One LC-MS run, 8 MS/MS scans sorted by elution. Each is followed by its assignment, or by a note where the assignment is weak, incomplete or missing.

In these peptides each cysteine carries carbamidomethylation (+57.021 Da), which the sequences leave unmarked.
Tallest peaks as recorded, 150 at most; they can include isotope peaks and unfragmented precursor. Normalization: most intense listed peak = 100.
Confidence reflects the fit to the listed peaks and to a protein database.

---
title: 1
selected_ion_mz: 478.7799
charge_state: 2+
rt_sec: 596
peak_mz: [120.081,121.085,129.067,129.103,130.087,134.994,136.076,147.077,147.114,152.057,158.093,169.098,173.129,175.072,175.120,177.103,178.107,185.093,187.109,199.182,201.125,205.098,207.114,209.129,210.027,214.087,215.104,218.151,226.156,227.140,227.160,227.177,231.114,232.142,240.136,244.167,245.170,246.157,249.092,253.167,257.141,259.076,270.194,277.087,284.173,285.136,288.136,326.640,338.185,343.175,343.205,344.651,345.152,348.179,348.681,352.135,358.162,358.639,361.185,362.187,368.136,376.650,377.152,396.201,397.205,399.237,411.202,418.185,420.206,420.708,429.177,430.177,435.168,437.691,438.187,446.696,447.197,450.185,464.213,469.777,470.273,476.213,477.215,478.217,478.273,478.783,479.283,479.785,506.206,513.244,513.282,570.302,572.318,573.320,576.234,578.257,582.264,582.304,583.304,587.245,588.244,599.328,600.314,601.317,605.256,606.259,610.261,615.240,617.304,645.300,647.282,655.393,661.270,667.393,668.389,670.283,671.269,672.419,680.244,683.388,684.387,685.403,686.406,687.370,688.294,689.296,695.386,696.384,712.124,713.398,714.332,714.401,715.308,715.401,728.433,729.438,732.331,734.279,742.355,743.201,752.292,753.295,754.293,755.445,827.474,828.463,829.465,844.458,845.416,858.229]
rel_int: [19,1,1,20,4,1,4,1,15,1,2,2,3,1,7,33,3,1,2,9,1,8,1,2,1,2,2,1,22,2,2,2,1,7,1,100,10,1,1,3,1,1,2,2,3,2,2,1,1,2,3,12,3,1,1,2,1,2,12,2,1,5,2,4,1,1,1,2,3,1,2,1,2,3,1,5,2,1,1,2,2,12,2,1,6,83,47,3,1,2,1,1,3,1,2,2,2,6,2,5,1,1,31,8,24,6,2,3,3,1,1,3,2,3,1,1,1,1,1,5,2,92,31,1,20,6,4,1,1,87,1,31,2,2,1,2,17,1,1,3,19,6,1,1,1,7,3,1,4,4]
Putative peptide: LREGGSIPK (prob. 98%)
Share of listed intensity explained: 60%; Protein: Histone-lysine N-methyltransferase SETD5 (SETD5, Q9C0A6); Protein positions: 1175-1183
Annotation: 147.114 (y1), 244.167 (y2), 687.370 (y7), 270.194 (b2), 399.237 (b3), 513.282 (b5), 257.141 (b5^2), 600.314 (b6), 713.398 (b7), 129.103 (y1-H2O), 130.087 (y1-NH3), 226.156 (y2-H2O), 227.140 (y2-NH3), 253.167 (b2-NH3), 582.304 (b6-H2O), 695.386 (b7-H2O), 572.318 (a6), 685.403 (a7), 469.777 (prec-H2O^2), 478.783 (prec^2), 343.175 (internal REG), 227.160 (y2-H2O+i), 245.170 (y2+i), 479.283 (prec^2+i), 479.785 (prec^2+2i), 573.320 (a6+i), 583.304 (b6-H2O+i), 601.317 (b6+i), 686.406 (a7+i), 696.384 (b7-H2O+i), 714.401 (b7+i), 715.401 (b7+2i)

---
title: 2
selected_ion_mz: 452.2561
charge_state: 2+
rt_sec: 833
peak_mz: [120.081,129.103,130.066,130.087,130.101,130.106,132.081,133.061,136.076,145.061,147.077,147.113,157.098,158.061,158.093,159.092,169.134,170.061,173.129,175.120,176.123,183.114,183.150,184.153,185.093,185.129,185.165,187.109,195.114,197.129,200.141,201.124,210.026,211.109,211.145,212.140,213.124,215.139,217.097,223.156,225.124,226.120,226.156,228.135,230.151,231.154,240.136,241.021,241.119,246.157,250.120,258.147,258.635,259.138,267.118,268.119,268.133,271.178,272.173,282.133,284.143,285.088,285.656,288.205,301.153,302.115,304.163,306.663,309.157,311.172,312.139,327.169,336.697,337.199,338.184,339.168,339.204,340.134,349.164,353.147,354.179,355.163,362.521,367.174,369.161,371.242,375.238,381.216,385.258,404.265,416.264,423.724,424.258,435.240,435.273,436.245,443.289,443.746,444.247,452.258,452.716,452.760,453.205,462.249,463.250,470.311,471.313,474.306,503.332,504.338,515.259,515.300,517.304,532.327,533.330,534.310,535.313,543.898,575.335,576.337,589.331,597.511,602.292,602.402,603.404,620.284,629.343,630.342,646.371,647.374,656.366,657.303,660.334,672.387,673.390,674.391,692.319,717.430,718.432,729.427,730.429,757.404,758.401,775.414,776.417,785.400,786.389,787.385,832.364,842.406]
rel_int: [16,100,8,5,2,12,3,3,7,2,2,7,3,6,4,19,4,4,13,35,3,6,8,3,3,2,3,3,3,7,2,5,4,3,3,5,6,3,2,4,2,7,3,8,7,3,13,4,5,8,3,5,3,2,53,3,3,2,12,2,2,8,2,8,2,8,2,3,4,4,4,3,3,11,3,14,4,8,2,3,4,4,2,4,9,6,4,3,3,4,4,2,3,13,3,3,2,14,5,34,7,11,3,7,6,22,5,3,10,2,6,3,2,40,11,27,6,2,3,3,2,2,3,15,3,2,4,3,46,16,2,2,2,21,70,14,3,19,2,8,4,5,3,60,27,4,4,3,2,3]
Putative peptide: KENPFLR (prob. 99%)
Share of listed intensity explained: 32%; Protein: Cytoskeleton-associated protein 5 (CKAP5, Q14008); Protein positions: 989-995
Annotation: 175.120 (y1), 288.205 (y2), 435.273 (y3), 532.327 (y4), 646.371 (y5), 775.414 (y6), 258.147 (b2), 158.093 (y1-NH3), 271.178 (y2-NH3), 515.300 (y4-NH3), 629.343 (y5-NH3), 757.404 (y6-H2O), 240.136 (b2-H2O), 241.119 (b2-NH3), 354.179 (b3-H2O), 355.163 (b3-NH3), 226.120 (b4-H2O^2), 230.151 (a2), 443.746 (prec-NH3^2), 452.258 (prec^2), 120.081 (F immonium), 176.123 (y1+i), 231.154 (a2+i), 444.247 (prec-NH3^2+i), 452.760 (prec^2+i), 533.330 (y4+i), 630.342 (y5-NH3+i), 647.374 (y5+i), 758.401 (y6-H2O+i), 776.417 (y6+i)

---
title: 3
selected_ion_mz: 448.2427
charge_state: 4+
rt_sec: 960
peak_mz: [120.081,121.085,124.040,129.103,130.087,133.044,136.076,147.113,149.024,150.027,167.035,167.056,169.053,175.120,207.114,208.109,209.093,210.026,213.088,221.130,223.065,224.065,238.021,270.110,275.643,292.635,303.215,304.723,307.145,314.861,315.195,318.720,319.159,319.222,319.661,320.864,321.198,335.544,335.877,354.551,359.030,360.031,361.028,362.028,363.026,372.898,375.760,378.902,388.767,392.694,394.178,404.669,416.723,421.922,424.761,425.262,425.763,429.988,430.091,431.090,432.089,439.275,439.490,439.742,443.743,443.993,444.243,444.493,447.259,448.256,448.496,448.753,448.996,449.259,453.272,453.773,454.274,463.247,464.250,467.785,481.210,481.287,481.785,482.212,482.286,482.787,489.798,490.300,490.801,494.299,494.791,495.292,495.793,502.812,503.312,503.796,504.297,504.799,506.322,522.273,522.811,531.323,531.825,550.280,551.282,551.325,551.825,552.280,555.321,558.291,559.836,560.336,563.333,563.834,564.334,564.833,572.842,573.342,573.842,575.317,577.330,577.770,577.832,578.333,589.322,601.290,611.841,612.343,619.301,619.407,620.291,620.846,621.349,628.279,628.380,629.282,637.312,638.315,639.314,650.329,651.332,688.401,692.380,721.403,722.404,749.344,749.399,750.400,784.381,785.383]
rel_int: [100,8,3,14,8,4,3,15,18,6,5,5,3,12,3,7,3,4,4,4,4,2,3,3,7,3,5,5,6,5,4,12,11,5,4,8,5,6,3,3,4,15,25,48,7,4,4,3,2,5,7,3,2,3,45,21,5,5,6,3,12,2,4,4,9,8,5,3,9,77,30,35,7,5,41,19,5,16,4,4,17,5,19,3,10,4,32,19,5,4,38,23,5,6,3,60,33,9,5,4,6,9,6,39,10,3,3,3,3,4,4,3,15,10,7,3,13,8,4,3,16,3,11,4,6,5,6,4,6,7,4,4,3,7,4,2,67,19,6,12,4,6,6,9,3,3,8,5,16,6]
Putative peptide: unidentified

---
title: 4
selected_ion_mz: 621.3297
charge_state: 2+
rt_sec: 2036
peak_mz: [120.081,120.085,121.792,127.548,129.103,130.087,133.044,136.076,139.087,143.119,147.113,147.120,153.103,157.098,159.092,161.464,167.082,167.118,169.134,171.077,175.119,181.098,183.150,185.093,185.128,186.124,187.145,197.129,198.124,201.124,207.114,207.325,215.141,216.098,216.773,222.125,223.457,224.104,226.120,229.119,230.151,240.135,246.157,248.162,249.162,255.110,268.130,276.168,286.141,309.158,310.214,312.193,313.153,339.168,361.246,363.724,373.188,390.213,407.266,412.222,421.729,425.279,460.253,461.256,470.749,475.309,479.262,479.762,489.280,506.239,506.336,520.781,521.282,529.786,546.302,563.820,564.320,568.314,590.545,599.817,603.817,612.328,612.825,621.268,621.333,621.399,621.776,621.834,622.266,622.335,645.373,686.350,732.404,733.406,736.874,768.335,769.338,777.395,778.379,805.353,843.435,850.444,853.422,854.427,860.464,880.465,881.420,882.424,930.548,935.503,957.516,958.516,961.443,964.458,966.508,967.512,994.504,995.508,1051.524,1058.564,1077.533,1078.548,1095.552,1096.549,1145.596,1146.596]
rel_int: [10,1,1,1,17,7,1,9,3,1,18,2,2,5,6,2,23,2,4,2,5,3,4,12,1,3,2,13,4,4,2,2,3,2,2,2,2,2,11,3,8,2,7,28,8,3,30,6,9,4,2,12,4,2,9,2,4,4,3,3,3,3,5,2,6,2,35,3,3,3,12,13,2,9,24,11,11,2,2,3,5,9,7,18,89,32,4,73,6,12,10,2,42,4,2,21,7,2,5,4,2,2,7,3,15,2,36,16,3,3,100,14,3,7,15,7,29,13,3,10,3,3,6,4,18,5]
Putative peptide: DRFSDFLLTK (prob. 99%)
Share of listed intensity explained: 41%; Protein: 3'-5' RNA helicase YTHDC2 (YTHDC2, Q9H6S0); Protein positions: 322-331
Annotation: 147.113 (y1), 248.162 (y2), 361.246 (y3), 563.820 (y9^2), 506.239 (b4), 768.335 (b6), 881.420 (b7), 994.504 (b8), 1095.552 (b9), 129.103 (y1-H2O), 130.087 (y1-NH3), 230.151 (y2-H2O), 255.110 (b2-NH3), 1077.533 (b9-H2O), 853.422 (a7), 966.508 (a8), 612.328 (prec-H2O^2), 621.333 (prec^2), 120.081 (F immonium), 249.162 (y2+i), 564.320 (y9^2+i), 612.825 (prec-H2O^2+i), 621.834 (prec^2+i), 622.335 (prec^2+2i), 769.338 (b6+i), 854.427 (a7+i), 882.424 (b7+i), 967.512 (a8+i), 995.508 (b8+i), 1096.549 (b9+i)

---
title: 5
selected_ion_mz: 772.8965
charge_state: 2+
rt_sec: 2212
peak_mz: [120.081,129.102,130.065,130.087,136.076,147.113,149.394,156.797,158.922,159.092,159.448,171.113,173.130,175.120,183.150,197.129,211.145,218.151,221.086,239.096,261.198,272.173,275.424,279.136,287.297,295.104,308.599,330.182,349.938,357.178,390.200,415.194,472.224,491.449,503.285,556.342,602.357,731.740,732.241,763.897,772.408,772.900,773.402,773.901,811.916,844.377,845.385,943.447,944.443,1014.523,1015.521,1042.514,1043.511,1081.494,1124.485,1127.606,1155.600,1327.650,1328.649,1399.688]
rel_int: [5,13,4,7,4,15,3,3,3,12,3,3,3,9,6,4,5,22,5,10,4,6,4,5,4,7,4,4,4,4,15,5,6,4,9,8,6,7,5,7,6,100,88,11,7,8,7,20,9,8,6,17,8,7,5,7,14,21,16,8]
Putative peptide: REEGWWVVIGDAK (prob. 99%)
Share of listed intensity explained: 73%; Protein: U5 small nuclear ribonucleoprotein 200 kDa helicase (SNRNP200, O75643); Protein positions: 2060-2072
Annotation: 147.113 (y1), 218.151 (y2), 390.200 (y4), 503.285 (y5), 602.357 (y6), 415.194 (b3), 844.377 (b6), 943.447 (b7), 1042.514 (b8), 1155.600 (b9), 1327.650 (b11), 129.102 (y1-H2O), 130.087 (y1-NH3), 1014.523 (a8), 1127.606 (a9), 763.897 (prec-H2O^2), 772.900 (prec^2), 171.113 (internal IG), 357.178 (internal IGDA), 159.092 (W immonium), 773.402 (prec^2+i), 773.901 (prec^2+2i), 845.385 (b6+i), 944.443 (b7+i), 1015.521 (a8+i), 1043.511 (b8+i), 1328.649 (b11+i)

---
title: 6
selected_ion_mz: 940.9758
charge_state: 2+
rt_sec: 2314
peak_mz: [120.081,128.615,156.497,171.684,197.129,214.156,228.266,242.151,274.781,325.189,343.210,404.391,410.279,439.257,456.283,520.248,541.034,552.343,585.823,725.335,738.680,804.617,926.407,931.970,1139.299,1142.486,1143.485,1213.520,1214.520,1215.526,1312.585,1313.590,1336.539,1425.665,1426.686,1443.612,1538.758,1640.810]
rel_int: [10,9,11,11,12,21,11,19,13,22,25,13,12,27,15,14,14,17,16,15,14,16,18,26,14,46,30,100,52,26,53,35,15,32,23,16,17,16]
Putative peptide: QLTLLVASEDSSYMPAR (prob. 90%)
Share of listed intensity explained: 68%
Annotation: 343.210 (y3), 926.407 (y8), 1142.486 (y10), 1213.520 (y11), 1312.585 (y12), 1425.665 (y13), 242.151 (b2), 456.283 (b4), 1538.758 (b14), 325.189 (b3-H2O), 439.257 (b4-NH3), 552.343 (b5-NH3), 214.156 (a2), 931.970 (prec-H2O^2), 1143.485 (y10+i), 1214.520 (y11+i), 1215.526 (y11+2i), 1313.590 (y12+i)

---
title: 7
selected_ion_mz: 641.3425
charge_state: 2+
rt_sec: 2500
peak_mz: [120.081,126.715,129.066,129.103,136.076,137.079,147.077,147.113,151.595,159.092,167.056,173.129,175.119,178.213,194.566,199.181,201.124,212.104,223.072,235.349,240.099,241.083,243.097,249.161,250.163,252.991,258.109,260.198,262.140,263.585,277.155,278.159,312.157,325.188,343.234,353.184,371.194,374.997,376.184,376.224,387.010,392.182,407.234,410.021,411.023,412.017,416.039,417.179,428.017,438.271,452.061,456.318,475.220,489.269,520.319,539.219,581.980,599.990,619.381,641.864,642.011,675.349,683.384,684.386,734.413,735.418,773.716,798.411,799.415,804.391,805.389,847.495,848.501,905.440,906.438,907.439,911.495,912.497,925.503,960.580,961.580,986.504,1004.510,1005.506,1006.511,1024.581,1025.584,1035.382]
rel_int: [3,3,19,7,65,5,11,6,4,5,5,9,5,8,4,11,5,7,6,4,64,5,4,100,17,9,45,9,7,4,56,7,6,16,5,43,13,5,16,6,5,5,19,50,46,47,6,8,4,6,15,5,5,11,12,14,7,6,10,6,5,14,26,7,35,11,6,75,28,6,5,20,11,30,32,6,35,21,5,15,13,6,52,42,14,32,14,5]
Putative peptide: EQLIDYLM[Oxidation]LK (prob. 99%)
Share of listed intensity explained: 45%; Protein: Erbin (ERBIN, Q96RT1); Protein positions: 1288-1297
Annotation: 147.113 (y1), 260.198 (y2), 407.234 (y3), 520.319 (y4), 683.384 (y5), 798.411 (y6), 911.495 (y7), 1024.581 (y8), 258.109 (b2), 371.194 (b3), 129.103 (y1-H2O), 343.234 (y3-CH4SO), 456.318 (y4-CH4SO), 619.381 (y5-CH4SO), 734.413 (y6-CH4SO), 847.495 (y7-CH4SO), 960.580 (y8-CH4SO), 240.099 (b2-H2O), 241.083 (b2-NH3), 353.184 (b3-H2O), 392.182 (internal IDY), 539.219 (internal DYLM[Oxidation]), 136.076 (Y immonium), 137.079 (Y immonium+i), 684.386 (y5+i), 735.418 (y6-CH4SO+i), 799.415 (y6+i), 848.501 (y7-CH4SO+i), 912.497 (y7+i), 961.580 (y8-CH4SO+i), 1025.584 (y8+i)
Looks chimeric with: YLVTEWLNDK, 2+, precursor 640.83. Ions: 262.140 (y2), 277.155 (b2), 376.184 (y3), 376.224 (b3), 489.269 (y4), 675.349 (y5), 804.391 (y6), 905.440 (y7), 1004.510 (y8)

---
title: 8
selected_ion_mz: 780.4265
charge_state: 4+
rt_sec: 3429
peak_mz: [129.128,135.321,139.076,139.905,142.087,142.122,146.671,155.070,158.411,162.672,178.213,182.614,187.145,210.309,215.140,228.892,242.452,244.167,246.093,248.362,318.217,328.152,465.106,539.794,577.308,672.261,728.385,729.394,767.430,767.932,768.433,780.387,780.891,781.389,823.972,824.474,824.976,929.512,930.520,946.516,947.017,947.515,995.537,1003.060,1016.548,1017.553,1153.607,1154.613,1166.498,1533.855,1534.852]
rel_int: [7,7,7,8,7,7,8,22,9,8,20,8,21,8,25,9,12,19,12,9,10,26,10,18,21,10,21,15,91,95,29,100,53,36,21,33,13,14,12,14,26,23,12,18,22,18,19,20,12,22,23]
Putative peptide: ITTDPTVLATTLNMLPGLIHSPLICTTPK (prob. 90%)
Share of listed intensity explained: 61%; Protein: Histone-lysine N-methyltransferase SETD5 (SETD5, Q9C0A6); Protein positions: 725-753
Annotation: 244.167 (y2), 929.512 (y8), 1016.548 (y9), 1153.607 (y10), 577.308 (y10^2), 1533.855 (y14), 767.430 (y14^2), 823.972 (y15^2), 946.516 (y17^2), 1003.060 (y18^2), 215.140 (b2), 728.385 (b7), 995.537 (b10-H2O), 187.145 (a2), 246.093 (internal NM), 729.394 (b7+i), 767.932 (y14^2+i), 768.433 (y14^2+2i), 824.474 (y15^2+i), 824.976 (y15^2+2i), 930.520 (y8+i), 947.017 (y17^2+i), 947.515 (y17^2+2i), 1017.553 (y9+i), 1154.613 (y10+i), 1534.852 (y14+i)

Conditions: The sample was sourced from Homo sapiens. The study asks how SETD5 drives stemness of colorectal cancer cells and whether it mediates OGT-catalyzed O-GlcNAcylation of RNA polymerase II. For mass spectrometry, Flag-tagged SETD5 was expressed in HEK293T cells together with OGT under OGA inhibitor (Thiamet-G) treatment, immunoprecipitated, and gel-digested to map its O-GlcNAcylation sites. Recorded for this sample: strain: HEK293T; material: cells, anti-FLAG immunoprecipitate (SETD5 gel band); genotype: Flag-SETD5 and OGT overexpression; treatment: Thiamet-G (OGA inhibitor); extract: anti-FLAG immunoprecipitation, in-gel tryptic digest. Protease for the digest: trypsin. Spectra were acquired by HCD fragmentation; the instrument was Orbitrap Fusion Lumos.